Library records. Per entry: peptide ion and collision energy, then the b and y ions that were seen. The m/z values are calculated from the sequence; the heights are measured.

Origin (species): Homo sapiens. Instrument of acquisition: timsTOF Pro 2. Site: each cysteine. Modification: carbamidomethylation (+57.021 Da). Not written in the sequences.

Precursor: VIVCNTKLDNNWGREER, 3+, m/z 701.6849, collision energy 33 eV
Mz 213.160 Int 25 "b2"
Mz 304.162 Int 8 "y2"
Mz 472.259 Int 26 "b4"
Mz 530.750 Int 100 "y8++"
Mz 644.805 Int 18 "y10++"
Mz 708.853 Int 22 "y11++"
Mz 759.376 Int 20 "y12++"
Mz 816.398 Int 15 "y13++"
Mz 832.406 Int 17 "y6"
Mz 896.413 Int 70 "y14++"
Mz 945.947 Int 38 "y15++"
Mz 946.449 Int 82 "y7"

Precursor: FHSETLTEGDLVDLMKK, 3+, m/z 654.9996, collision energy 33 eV
Mz 275.208 Int 34 "y2"
Mz 285.135 Int 52 "b2"
Mz 367.217 Int 17 "y6++"
Mz 372.167 Int 36 "b3"
Mz 406.248 Int 35 "y3"
Mz 408.698 Int 62 "b7++"
Mz 423.760 Int 100 "y7++"
Mz 473.219 Int 49 "b8++"
Mz 481.273 Int 34 "y8++"
Mz 501.209 Int 42 "b4"
Mz 501.730 Int 38 "b9++"
Mz 509.784 Int 42 "y9++"
Mz 519.332 Int 38 "y4"
Mz 559.243 Int 34 "b10++"
Mz 602.257 Int 34 "b5"
Mz 615.786 Int 17 "b11++"
Mz 624.829 Int 46 "y11++"
Mz 634.359 Int 79 "y5"
Mz 681.371 Int 15 "y12++"
Mz 715.341 Int 35 "b6"
Mz 722.833 Int 27 "b13++"
Mz 731.895 Int 10 "y13++"
Mz 733.428 Int 73 "y6"
Mz 816.389 Int 70 "b7"
Mz 846.512 Int 7 "y7"
Mz 908.461 Int 29 "y16++"
Mz 908.943 Int 58 "b16++"
Mz 945.431 Int 7 "b8"
Mz 961.539 Int 31 "y8"
Mz 1002.453 Int 15 "b9"
Mz 1018.560 Int 16 "y9"
Mz 1117.480 Int 47 "b10"
Mz 1147.603 Int 52 "y10"
Mz 1230.564 Int 42 "b11"
Mz 1248.650 Int 26 "y11"

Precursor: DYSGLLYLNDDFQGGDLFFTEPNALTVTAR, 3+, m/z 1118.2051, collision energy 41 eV
Mz 423.151 Int 14 "b4"
Mz 446.272 Int 50 "y4"
Mz 471.772 Int 49 "y9++"
Mz 536.235 Int 51 "b5"
Mz 547.320 Int 36 "y5"
Mz 586.817 Int 61 "y11++"
Mz 649.319 Int 57 "b6"
Mz 660.351 Int 28 "y12++"
Mz 812.383 Int 38 "b7"
Mz 925.467 Int 100 "b8"
Mz 942.537 Int 57 "y9"
Mz 1071.579 Int 33 "y10"
Mz 1172.627 Int 81 "y11"
Mz 1271.116 Int 57 "y23++"
Mz 1319.695 Int 15 "y12"
Mz 1409.190 Int 35 "y25++"
Mz 1416.632 Int 14 "b12"

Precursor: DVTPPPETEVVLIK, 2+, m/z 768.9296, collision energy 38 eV
Mz 215.103 Int 26 "b2"
Mz 260.197 Int 30 "y2"
Mz 316.150 Int 100 "b3"
Mz 373.281 Int 29 "y3"
Mz 700.460 Int 30 "y6"
Mz 801.508 Int 84 "y7"
Mz 1027.603 Int 25 "y9"
Mz 1124.656 Int 92 "y10"
Mz 1221.709 Int 62 "y11"
Mz 1322.757 Int 12 "y12"

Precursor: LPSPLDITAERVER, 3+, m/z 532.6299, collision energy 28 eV
Mz 298.176 Int 43 "b3"
Mz 403.230 Int 25 "y3"
Mz 487.275 Int 45 "y8++"
Mz 544.788 Int 45 "y9++"
Mz 559.331 Int 18 "y4"
Mz 601.330 Int 53 "y10++"
Mz 649.857 Int 73 "y11++"
Mz 693.373 Int 47 "y12++"
Mz 736.424 Int 20 "b7"
Mz 741.899 Int 100 "y13++"

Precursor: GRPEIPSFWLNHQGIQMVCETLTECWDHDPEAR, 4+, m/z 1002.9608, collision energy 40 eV
Mz 362.672 Int 42 "y6++"
Mz 472.251 Int 28 "y4"
Mz 513.225 Int 37 "y8++"
Mz 592.317 Int 34 "b10++"
Mz 593.241 Int 100 "y9++"
Mz 649.338 Int 24 "b11++"
Mz 717.867 Int 58 "b12++"
Mz 724.337 Int 10 "y6"
Mz 737.394 Int 41 "b7"
Mz 781.897 Int 37 "b13++"
Mz 810.408 Int 27 "b14++"
Mz 839.364 Int 63 "y7"
Mz 879.873 Int 45 "y14++"
Mz 1070.542 Int 11 "b9"
Mz 1126.049 Int 46 "b19++"
Mz 1138.972 Int 40 "y18++"
Mz 1183.626 Int 36 "b10"
Mz 1297.669 Int 35 "b11"
Mz 1356.584 Int 23 "y22++"
Mz 1415.564 Int 73 "y11"
Mz 1434.728 Int 20 "b12"

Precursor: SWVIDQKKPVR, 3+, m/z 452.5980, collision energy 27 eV
Mz 274.119 Int 22 "b2"
Mz 371.240 Int 40 "y3"
Mz 373.187 Int 11 "b3"
Mz 378.248 Int 34 "y6++"
Mz 435.761 Int 54 "y7++"
Mz 492.303 Int 100 "y8++"
Mz 499.335 Int 63 "y4"
Mz 541.838 Int 98 "y9++"
Mz 627.430 Int 30 "y5"
Mz 634.877 Int 24 "y10++"
Mz 755.489 Int 25 "y6"
Mz 870.516 Int 42 "y7"
Mz 983.600 Int 10 "y8"
Mz 1082.668 Int 10 "y9"

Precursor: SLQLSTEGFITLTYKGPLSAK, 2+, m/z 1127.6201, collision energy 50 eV
Mz 305.182 Int 65 "y3"
Mz 442.266 Int 74 "b4"
Mz 572.340 Int 72 "y6"
Mz 700.435 Int 100 "y7"
Mz 816.410 Int 74 "b8"
Mz 963.478 Int 17 "b9"
Mz 964.546 Int 62 "y9"
Mz 1291.762 Int 57 "y12"
Mz 1438.830 Int 15 "y13"
Mz 1495.852 Int 51 "y14"

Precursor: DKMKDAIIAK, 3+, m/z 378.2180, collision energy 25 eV
Mz 244.129 Int 34 "b2"
Mz 331.234 Int 78 "y3"
Mz 375.170 Int 68 "b3"
Mz 515.355 Int 13 "y5"
Mz 618.292 Int 29 "b5"
Mz 630.382 Int 100 "y6"
Mz 689.329 Int 13 "b6"
Mz 802.413 Int 27 "b7"